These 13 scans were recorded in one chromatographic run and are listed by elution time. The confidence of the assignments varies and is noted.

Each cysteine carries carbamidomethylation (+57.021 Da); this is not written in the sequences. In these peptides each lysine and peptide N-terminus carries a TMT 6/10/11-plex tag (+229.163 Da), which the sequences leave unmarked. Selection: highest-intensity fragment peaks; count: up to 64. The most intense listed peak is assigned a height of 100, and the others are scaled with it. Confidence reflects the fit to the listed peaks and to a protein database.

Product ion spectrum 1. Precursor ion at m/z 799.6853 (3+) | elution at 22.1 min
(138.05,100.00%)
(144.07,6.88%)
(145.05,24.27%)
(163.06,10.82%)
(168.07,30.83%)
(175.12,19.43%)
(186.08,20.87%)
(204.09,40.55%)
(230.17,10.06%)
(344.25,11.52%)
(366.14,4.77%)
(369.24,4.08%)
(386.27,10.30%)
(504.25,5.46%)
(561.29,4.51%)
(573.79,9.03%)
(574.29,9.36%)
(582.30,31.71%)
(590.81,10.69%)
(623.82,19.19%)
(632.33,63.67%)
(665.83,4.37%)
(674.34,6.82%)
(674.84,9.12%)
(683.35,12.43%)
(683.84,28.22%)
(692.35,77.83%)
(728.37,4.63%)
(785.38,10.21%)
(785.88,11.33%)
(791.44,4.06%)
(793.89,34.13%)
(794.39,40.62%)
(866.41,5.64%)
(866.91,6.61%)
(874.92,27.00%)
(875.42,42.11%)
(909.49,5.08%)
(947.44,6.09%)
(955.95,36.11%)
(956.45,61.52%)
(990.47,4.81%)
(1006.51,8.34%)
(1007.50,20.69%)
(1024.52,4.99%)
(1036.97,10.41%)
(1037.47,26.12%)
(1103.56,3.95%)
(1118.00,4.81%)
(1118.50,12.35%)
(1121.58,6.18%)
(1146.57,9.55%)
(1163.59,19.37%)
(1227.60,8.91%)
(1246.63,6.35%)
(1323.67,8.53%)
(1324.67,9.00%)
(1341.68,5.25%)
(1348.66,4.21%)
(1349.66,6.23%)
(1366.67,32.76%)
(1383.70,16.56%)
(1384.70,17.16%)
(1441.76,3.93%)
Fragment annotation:
175.12,y1
386.27,b1
1006.51,b6
728.37,b4-NH3
138.05,HexNAc fragment
144.07,HexNAc fragment
168.07,HexNAc-2H2O
186.08,HexNAc-H2O
204.09,HexNAc
366.14,HexHexNAc
590.81,Y0++
692.35,Y1++
793.89,Y2++
874.92,Y3++
955.95,Y4++
1036.97,Y5++
1383.70,Y1
230.17,tag ion
794.39,Y2++ M+1
875.42,Y3++ M+1
956.45,Y4++ M+1
1384.70,Y1 M+1
Peptide call: RACQFN[Glycan:HexNAc2Hex5]R (prob. 90%)
Molecular formula: C92[13C]4H158N19[15N]O48S
Calculated mass: 2396.0363 Da
Protein: Sodium/potassium-transporting ATPase subunit beta-2 (Atp1b2, P14231)
Precursor neutral mass: 2396.034 Da
Residues whose order the peaks leave open: A2-N6

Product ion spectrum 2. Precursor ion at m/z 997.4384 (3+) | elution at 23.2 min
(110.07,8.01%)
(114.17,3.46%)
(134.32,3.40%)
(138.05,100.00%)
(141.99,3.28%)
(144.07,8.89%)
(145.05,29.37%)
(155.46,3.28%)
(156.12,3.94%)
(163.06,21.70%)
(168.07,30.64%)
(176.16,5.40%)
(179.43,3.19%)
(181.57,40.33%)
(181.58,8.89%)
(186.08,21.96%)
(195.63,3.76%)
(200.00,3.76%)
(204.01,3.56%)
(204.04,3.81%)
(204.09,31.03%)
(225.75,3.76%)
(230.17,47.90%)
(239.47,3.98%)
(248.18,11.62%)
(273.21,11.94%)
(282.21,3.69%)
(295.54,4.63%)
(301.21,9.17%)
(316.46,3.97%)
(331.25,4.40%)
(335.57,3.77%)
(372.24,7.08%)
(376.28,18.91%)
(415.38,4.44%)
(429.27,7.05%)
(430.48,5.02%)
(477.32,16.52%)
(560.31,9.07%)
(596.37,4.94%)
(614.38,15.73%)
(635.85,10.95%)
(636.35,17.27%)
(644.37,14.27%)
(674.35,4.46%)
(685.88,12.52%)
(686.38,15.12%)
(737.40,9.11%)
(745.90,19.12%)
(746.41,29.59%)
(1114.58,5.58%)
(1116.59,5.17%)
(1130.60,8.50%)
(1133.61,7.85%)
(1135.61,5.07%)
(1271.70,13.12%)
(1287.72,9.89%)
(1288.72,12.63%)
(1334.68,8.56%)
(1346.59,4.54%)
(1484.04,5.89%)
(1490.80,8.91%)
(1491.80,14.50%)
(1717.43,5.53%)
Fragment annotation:
376.28,y1
477.32,y2
614.38,y3
301.21,b1
372.24,b2
429.27,b3
560.31,b4
674.35,b5
596.37,y3-H2O
273.21,a1
138.05,HexNAc fragment
144.07,HexNAc fragment
168.07,HexNAc-2H2O
186.08,HexNAc-H2O
204.09,HexNAc
644.37,Y0++
745.90,Y1++
1287.72,Y0
1490.80,Y1
110.07,immonium H
230.17,tag ion
746.41,Y1++ M+1
1288.72,Y0 M+1
1491.80,Y1 M+1
Peptide call: AAGMN[Glycan:HexNAc2Hex8]HTK (prob. 90%)
Molecular formula: C113[13C]8H202N16[15N]2O65S
Calculated mass: 2989.2984 Da
Protein: Protein sel-1 homolog 1 (Sel1l, Q9Z2G6)
Precursor neutral mass: 2989.293 Da
Residues whose order the peaks leave open: none

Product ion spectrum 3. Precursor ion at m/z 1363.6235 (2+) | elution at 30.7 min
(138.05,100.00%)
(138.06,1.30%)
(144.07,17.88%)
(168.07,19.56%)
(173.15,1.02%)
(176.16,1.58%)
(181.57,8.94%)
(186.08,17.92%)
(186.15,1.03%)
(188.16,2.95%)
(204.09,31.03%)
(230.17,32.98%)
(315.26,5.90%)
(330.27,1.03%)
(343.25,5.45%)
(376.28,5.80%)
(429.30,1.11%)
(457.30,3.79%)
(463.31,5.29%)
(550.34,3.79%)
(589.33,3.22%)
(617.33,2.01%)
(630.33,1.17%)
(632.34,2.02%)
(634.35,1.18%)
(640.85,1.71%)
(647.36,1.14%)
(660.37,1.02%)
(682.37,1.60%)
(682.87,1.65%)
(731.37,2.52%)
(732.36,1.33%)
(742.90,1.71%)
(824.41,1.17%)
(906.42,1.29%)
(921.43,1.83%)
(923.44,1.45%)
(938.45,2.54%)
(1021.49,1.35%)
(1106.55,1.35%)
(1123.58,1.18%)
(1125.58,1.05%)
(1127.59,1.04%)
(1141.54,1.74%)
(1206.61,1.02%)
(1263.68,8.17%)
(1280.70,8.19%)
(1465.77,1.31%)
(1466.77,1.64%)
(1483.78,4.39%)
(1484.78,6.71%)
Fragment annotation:
376.28,y1
463.31,y2
550.34,y3
824.41,y5
938.45,y6
343.25,b1
457.30,b2
617.33,b3
731.37,b4
647.36,y4-NH3
921.43,y6-NH3
315.26,a1
429.30,a2
589.33,a3
138.05,HexNAc fragment
144.07,HexNAc fragment
168.07,HexNAc-2H2O
186.08,HexNAc-H2O
204.09,HexNAc
640.85,Y0++
1280.70,Y0
1483.78,Y1
230.17,tag ion
1484.78,Y1 M+1
Peptide call: INCNSSK with an N-glycan of about 1445 Da, composition not settled, taking the precursor as the M+1 isotope peak (prob. 90%)
Precursor neutral mass: 2725.232 Da

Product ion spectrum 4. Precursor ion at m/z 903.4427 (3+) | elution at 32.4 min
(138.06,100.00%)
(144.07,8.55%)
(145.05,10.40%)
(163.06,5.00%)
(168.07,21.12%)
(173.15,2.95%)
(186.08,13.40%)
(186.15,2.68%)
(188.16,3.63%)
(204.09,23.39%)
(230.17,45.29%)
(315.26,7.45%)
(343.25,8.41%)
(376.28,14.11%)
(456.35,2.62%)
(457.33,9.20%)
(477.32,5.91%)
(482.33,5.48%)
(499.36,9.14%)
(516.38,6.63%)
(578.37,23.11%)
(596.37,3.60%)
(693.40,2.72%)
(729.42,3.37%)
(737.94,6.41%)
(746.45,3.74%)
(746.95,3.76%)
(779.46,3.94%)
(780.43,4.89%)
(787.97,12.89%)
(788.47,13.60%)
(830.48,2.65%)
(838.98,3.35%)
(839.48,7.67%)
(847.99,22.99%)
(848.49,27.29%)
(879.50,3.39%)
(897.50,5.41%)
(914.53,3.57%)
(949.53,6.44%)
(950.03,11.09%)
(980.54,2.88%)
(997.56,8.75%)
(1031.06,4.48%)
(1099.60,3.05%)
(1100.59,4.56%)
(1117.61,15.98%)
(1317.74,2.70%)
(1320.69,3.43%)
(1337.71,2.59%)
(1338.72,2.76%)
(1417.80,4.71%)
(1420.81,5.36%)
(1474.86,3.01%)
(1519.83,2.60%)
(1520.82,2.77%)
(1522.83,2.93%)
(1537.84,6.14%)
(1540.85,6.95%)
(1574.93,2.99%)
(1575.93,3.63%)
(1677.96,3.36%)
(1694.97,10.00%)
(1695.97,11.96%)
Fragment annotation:
376.28,y1
477.32,y2
578.37,y3
693.40,y4
780.43,y5
879.50,y6
343.25,b1
499.36,b2
914.53,b6
482.33,b2-NH3
596.37,b3-NH3
897.50,b6-NH3
997.56,b7-H2O
1099.60,b8-NH3
315.26,a1
138.06,HexNAc fragment
144.07,HexNAc fragment
168.07,HexNAc-2H2O
186.08,HexNAc-H2O
204.09,HexNAc
746.45,Y0++
847.99,Y1++
949.53,Y2++
1694.97,Y1
230.17,tag ion
746.95,Y0++ M+1
848.49,Y1++ M+1
950.03,Y2++ M+1
1695.97,Y1 M+1
Peptide call: IRN[Glycan:HexNAc2Hex5]VSDTTK (prob. 90%)
Molecular formula: C104[13C]8H192N18[15N]2O55
Calculated mass: 2707.3051 Da
Protein: Tyrosine-protein phosphatase non-receptor type substrate 1 (Sirpa, P97797)
Precursor neutral mass: 2707.306 Da
Residues whose order the peaks leave open: none

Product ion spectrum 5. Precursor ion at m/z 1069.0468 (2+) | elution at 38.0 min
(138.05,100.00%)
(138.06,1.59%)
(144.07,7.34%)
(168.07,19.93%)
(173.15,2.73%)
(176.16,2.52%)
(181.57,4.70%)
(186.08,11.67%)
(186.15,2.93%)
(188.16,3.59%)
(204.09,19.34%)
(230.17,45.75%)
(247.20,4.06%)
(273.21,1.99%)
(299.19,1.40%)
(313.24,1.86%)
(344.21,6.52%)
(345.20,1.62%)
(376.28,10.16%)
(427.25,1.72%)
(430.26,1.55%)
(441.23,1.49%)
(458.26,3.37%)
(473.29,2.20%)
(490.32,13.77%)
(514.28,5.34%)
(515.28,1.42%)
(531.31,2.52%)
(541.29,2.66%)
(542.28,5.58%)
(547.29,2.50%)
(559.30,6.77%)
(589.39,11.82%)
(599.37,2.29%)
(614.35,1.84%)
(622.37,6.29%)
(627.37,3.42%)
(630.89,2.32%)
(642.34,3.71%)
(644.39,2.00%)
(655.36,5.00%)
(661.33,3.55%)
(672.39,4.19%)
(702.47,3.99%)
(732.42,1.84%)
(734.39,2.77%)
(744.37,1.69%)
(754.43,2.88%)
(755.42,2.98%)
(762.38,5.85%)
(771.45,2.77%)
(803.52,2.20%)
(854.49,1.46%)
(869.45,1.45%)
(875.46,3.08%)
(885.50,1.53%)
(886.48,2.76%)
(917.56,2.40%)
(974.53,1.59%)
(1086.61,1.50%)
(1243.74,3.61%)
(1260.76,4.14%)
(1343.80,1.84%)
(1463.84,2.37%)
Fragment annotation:
376.28,y1
490.32,y2
589.39,y3
702.47,y4
803.52,y5
917.56,y6
344.21,b1
458.26,b2
559.30,b3
672.39,b4
771.45,b5
885.50,b6
473.29,y2-NH3
441.23,b2-NH3
541.29,b3-H2O
542.28,b3-NH3
655.36,b4-NH3
754.43,b5-NH3
430.26,a2
531.31,a3
644.39,a4
138.05,HexNAc fragment
144.07,HexNAc fragment
168.07,HexNAc-2H2O
186.08,HexNAc-H2O
204.09,HexNAc
630.89,Y0++
732.42,Y1++
1260.76,Y0
1463.84,Y1
230.17,tag ion
Peptide call: NNTIVNK with an N-glycan of about 876 Da, composition not settled (prob. 90%)
Precursor neutral mass: 2136.079 Da

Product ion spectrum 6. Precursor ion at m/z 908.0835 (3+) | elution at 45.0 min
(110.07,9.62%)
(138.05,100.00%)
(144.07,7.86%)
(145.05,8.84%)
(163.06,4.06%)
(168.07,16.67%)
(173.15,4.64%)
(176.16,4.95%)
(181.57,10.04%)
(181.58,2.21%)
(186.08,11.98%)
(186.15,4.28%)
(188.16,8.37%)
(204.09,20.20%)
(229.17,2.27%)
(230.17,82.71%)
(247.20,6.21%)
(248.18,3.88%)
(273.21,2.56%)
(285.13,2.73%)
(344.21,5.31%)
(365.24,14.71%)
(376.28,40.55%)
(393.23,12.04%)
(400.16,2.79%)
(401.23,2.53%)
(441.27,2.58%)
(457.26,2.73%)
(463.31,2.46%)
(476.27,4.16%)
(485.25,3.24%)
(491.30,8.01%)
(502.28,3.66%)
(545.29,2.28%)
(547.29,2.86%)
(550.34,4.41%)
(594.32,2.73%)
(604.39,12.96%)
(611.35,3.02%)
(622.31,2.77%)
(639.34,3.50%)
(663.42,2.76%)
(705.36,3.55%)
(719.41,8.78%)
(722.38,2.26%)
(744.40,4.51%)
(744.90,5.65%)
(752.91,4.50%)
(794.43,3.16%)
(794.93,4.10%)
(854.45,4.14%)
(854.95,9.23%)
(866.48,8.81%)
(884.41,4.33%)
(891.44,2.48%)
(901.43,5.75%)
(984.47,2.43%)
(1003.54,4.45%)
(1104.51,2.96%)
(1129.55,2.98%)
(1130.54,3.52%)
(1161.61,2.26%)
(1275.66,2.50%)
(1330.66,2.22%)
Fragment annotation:
376.28,y1
491.30,y2
604.39,y3
719.41,y4
866.48,y5
1003.54,y6
1161.61,y8
344.21,b1
401.23,b2
502.28,b3
639.34,b4
901.43,b6
1129.55,b8
485.25,b3-NH3
622.31,b4-NH3
884.41,b6-NH3
611.35,a4
138.05,HexNAc fragment
144.07,HexNAc fragment
168.07,HexNAc-2H2O
186.08,HexNAc-H2O
204.09,HexNAc
752.91,Y0++
854.45,Y1++
285.13,int. HF
400.16,int. HFD
110.07,immonium H
230.17,tag ion
854.95,Y1++ M+1
Peptide call: N[Glycan:HexNAc2Hex5]GTHFDIDK with an M+1 precursor (prob. 90%)
Molecular formula: C107[13C]8H183N17[15N]2O55
Calculated mass: 2720.2316 Da
Protein: Neuronal cell adhesion molecule (Nrcam, Q810U4)
Precursor neutral mass: 2721.229 Da (M+1 peak)
Residues whose order the peaks leave open: none

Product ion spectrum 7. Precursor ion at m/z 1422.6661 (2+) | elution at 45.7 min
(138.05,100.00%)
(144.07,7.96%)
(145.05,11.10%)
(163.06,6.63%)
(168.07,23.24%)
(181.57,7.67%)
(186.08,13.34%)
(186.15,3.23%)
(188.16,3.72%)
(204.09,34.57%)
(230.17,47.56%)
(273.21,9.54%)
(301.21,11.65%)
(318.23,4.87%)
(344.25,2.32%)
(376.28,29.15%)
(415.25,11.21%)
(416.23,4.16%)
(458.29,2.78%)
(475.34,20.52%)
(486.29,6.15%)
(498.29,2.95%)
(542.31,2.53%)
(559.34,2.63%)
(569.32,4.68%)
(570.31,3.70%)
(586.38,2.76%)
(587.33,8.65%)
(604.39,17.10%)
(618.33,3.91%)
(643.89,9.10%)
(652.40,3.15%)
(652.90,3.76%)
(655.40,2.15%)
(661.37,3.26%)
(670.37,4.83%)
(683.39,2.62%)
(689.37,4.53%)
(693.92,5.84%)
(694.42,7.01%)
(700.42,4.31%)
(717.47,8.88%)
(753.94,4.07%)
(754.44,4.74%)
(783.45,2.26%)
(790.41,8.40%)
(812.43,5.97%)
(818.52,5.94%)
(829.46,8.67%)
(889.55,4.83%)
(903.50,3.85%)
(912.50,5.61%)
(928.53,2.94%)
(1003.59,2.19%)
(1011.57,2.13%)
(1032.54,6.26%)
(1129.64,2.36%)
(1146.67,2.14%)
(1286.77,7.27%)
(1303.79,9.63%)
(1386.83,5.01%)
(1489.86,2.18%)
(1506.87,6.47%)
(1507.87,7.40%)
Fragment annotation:
376.28,y1
475.34,y2
604.39,y3
717.47,y4
818.52,y5
889.55,y6
1003.59,y7
301.21,b1
415.25,b2
486.29,b3
587.33,b4
700.42,b5
829.46,b6
928.53,b7
586.38,y3-H2O
569.32,b4-H2O
570.31,b4-NH3
683.39,b5-NH3
812.43,b6-NH3
273.21,a1
458.29,a3
559.34,a4
138.05,HexNAc fragment
144.07,HexNAc fragment
168.07,HexNAc-2H2O
186.08,HexNAc-H2O
204.09,HexNAc
652.40,Y0++
753.94,Y1++
1303.79,Y0
1506.87,Y1
230.17,tag ion
652.90,Y0++ M+1
754.44,Y1++ M+1
1507.87,Y1 M+1
Peptide call: AN[Glycan:HexNAc2Hex7]ATIEVK (prob. 90%)
Molecular formula: C110[13C]8H200N14[15N]2O62
Calculated mass: 2843.3198 Da
Protein: Neuroplastin (Nptn, P97300)
Precursor neutral mass: 2843.318 Da
Residues whose order the peaks leave open: none

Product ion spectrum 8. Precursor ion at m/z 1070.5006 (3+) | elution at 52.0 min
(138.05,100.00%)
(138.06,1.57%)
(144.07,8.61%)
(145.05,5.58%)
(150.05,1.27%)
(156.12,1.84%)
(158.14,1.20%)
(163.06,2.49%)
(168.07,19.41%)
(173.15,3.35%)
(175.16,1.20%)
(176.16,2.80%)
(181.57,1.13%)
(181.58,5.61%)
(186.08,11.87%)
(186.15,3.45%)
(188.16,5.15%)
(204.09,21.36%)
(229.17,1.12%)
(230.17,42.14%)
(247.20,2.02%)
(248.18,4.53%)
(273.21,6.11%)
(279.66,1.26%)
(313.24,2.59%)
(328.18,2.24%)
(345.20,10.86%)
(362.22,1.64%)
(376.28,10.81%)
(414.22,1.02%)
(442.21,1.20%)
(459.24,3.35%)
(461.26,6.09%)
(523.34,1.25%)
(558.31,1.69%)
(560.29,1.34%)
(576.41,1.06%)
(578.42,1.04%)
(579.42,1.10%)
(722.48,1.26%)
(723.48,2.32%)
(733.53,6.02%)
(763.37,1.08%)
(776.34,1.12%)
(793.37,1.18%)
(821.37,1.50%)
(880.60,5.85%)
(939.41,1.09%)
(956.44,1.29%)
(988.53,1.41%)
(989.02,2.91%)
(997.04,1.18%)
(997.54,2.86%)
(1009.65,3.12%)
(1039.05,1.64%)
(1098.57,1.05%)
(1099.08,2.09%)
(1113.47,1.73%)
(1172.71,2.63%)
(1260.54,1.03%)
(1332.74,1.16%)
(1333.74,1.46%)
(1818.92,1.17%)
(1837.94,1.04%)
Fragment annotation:
376.28,y1
733.53,y2
880.60,y3
1009.65,y4
1172.71,y5
1332.74,y6
345.20,b1
459.24,b2
560.29,b3
821.37,b5
1113.47,b7
1260.54,b8
442.21,b2-NH3
793.37,a5
138.05,HexNAc fragment
144.07,HexNAc fragment
168.07,HexNAc-2H2O
186.08,HexNAc-H2O
204.09,HexNAc
997.04,Y0++
1098.57,Y1++
230.17,tag ion
1099.08,Y1++ M+1
1333.74,y6 M+1
Peptide call: DN[Glycan:HexNAc2Hex5]TTCYEFKK (prob. 90%)
Molecular formula: C126[13C]12H220N19[15N]3O61S
Calculated mass: 3208.4824 Da
Protein: Prolow-density lipoprotein receptor-related protein 1 (Lrp1, Q91ZX7)
Precursor neutral mass: 3208.480 Da
Residues whose order the peaks leave open: none

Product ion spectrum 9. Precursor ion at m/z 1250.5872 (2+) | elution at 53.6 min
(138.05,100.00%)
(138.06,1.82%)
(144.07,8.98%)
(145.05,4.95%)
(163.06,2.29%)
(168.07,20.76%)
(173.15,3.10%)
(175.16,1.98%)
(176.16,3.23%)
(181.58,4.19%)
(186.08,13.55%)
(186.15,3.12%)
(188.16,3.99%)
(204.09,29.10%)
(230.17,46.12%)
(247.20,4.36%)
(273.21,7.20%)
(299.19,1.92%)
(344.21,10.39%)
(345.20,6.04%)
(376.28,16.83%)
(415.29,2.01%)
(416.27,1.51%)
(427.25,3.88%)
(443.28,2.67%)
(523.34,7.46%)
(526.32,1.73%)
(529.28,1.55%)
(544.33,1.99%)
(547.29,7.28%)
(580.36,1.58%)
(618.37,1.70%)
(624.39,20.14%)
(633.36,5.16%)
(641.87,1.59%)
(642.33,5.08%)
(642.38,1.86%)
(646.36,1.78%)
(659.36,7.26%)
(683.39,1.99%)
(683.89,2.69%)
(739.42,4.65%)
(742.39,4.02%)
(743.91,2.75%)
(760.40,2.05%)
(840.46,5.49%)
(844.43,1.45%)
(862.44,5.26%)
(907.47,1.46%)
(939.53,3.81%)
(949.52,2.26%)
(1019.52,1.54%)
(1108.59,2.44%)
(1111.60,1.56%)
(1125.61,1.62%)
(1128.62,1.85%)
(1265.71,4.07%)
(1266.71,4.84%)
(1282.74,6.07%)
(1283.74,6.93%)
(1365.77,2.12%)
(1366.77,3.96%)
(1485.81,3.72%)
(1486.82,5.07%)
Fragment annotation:
376.28,y1
523.34,y2
624.39,y3
739.42,y4
840.46,y5
939.53,y6
344.21,b1
443.28,b2
544.33,b3
659.36,b4
760.40,b5
907.47,b6
526.32,b3-H2O
642.33,b4-NH3
742.39,b5-H2O
415.29,a2
138.05,HexNAc fragment
144.07,HexNAc fragment
168.07,HexNAc-2H2O
186.08,HexNAc-H2O
204.09,HexNAc
641.87,Y0++
1282.74,Y0
1485.81,Y1
230.17,tag ion
642.38,Y0++ M+1
1283.74,Y0 M+1
1486.82,Y1 M+1
Peptide call: N[Glycan:HexNAc2Hex5]VTDTFK with an M+1 precursor (prob. 90%)
Molecular formula: C98[13C]8H173N13[15N]2O52
Calculated mass: 2498.1563 Da
Precursor neutral mass: 2499.160 Da (M+1 peak)
Residues whose order the peaks leave open: none

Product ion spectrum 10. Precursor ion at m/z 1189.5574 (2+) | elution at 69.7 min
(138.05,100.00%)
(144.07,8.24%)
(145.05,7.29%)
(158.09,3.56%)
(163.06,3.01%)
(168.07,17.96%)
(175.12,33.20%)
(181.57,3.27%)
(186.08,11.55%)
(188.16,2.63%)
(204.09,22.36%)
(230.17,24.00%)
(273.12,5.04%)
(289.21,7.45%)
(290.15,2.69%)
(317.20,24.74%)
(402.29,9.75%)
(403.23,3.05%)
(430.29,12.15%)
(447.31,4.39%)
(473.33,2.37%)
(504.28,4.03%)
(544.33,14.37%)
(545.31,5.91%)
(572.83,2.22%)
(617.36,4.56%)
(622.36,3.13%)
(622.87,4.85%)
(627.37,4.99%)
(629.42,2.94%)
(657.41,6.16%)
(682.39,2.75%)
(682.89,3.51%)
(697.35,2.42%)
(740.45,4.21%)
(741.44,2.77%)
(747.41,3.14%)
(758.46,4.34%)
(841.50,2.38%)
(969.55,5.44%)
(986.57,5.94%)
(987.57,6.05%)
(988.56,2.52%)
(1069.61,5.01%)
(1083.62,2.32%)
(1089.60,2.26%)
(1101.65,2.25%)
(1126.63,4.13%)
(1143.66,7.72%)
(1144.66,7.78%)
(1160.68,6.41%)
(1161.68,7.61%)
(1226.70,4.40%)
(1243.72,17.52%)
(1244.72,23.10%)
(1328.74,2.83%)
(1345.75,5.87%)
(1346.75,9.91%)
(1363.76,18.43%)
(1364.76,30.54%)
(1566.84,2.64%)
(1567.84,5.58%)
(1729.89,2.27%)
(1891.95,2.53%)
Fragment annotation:
175.12,y1
290.15,y2
403.23,y3
504.28,y4
617.36,y5
317.20,b1
430.29,b2
544.33,b3
657.41,b4
758.46,b5
986.57,b7
158.09,y1-NH3
273.12,y2-NH3
740.45,b5-H2O
741.44,b5-NH3
969.55,b7-NH3
289.21,a1
402.29,a2
629.42,a4
138.05,HexNAc fragment
144.07,HexNAc fragment
168.07,HexNAc-2H2O
186.08,HexNAc-H2O
204.09,HexNAc
682.39,Y1++
1160.68,Y0
1363.76,Y1
1566.84,Y2
230.17,tag ion
682.89,Y1++ M+1
987.57,b7 M+1
1161.68,Y0 M+1
1364.76,Y1 M+1
1567.84,Y2 M+1
Peptide call: SIN[Glycan:HexNAc2Hex5]LTLDR with an M+1 precursor (prob. 90%)
Molecular formula: C93[13C]4H166N15[15N]O51
Calculated mass: 2376.0992 Da
Protein: Contactin-associated protein-like 2 (Cntnap2, Q9CPW0)
Precursor neutral mass: 2377.100 Da (M+1 peak)
Residues whose order the peaks leave open: none

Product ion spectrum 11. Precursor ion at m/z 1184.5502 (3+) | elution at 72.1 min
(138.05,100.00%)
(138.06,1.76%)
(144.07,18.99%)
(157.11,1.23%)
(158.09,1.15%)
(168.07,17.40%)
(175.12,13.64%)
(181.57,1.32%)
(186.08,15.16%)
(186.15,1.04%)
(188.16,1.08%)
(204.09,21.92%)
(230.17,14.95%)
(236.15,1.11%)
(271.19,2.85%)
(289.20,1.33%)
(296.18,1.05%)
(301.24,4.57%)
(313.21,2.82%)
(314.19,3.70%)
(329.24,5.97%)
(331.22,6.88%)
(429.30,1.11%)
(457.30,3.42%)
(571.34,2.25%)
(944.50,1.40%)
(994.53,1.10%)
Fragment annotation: nothing assigned
Peptide call: unknown
Precursor neutral mass: 3550.629 Da

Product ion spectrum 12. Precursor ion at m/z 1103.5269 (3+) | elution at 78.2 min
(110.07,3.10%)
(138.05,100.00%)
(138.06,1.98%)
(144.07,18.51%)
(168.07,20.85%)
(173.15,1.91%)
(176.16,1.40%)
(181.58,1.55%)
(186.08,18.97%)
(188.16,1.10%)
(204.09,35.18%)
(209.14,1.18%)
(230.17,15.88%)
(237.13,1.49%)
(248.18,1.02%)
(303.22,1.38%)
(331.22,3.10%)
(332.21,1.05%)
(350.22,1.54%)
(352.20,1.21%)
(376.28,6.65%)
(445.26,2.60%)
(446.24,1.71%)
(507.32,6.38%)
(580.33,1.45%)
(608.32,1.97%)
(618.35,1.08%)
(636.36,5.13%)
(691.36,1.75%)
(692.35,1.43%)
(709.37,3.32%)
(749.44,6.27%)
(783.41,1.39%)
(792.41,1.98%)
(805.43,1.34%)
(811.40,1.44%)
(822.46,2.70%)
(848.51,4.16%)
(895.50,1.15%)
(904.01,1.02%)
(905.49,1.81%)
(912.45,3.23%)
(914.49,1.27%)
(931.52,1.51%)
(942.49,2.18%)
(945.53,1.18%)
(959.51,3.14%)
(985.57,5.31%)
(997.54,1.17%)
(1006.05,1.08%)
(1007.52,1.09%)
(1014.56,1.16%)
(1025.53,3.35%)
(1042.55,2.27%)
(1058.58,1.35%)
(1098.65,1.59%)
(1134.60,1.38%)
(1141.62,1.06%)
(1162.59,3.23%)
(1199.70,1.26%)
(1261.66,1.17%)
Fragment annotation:
376.28,y1
507.32,y2
636.36,y3
749.44,y4
848.51,y5
985.57,y6
1098.65,y7
1199.70,y8
331.22,b1
445.26,b2
608.32,b3
709.37,b4
822.46,b5
959.51,b6
1058.58,b7
618.35,y3-H2O
691.36,b4-H2O
692.35,b4-NH3
805.43,b5-NH3
942.49,b6-NH3
303.22,a1
580.33,a3
931.52,a6
138.05,HexNAc fragment
144.07,HexNAc fragment
168.07,HexNAc-2H2O
186.08,HexNAc-H2O
204.09,HexNAc
792.41,Y3+++
904.01,Y0++
209.14,int. HV-CO
237.13,int. HV
350.22,int. LHV
352.20,int. TLH
110.07,immonium H
230.17,tag ion
Peptide call: TN[Glycan:HexNAc5Hex3]YTLHVIEMK (prob. 90%)
Molecular formula: C134[13C]8H232N22[15N]2O62S
Calculated mass: 3307.5669 Da
Protein: Glutamate receptor 1 (Gria1, P23818)
Precursor neutral mass: 3307.559 Da
Residues whose order the peaks leave open: none

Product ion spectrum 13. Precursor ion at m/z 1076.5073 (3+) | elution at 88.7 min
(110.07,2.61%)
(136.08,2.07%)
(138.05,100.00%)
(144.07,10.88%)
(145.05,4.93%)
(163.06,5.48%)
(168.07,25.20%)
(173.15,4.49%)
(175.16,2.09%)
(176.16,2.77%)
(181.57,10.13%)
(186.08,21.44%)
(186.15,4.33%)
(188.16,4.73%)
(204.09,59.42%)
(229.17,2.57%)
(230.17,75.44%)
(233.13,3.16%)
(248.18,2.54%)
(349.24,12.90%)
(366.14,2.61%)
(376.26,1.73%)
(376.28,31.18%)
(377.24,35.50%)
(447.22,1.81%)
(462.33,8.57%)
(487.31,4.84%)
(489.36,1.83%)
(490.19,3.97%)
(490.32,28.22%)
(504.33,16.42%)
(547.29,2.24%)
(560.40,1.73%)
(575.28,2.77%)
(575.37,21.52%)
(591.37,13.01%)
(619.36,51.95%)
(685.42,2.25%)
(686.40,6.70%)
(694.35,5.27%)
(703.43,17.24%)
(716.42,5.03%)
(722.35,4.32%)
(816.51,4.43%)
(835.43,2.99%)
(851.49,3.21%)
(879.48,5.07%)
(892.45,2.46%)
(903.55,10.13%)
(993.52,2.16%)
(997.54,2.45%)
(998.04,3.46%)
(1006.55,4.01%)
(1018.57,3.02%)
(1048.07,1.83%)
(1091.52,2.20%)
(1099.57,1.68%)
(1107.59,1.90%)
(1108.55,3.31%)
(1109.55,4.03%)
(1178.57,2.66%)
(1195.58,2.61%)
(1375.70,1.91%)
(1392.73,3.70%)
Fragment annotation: nothing assigned
Peptide call: unknown
Precursor neutral mass: 3226.500 Da

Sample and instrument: Organism: Mus musculus. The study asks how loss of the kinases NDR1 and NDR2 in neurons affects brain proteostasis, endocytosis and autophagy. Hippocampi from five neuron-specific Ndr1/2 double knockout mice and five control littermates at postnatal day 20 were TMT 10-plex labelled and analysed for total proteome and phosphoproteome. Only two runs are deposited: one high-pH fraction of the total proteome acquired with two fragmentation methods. The sample: strain: C57BL/6J background; material: hippocampus; time: postnatal day 20; extract: total proteome (phospho-enrichment flow-through), high-pH reversed-phase fraction; tmt mix: 5 control and 5 Ndr1/2 double knockout hippocampi; fraction: high-pH fraction 4. Enzyme used for proteolysis: trypsin. Fragmentation was carried out by HCD, with Orbitrap Eclipse as the instrument.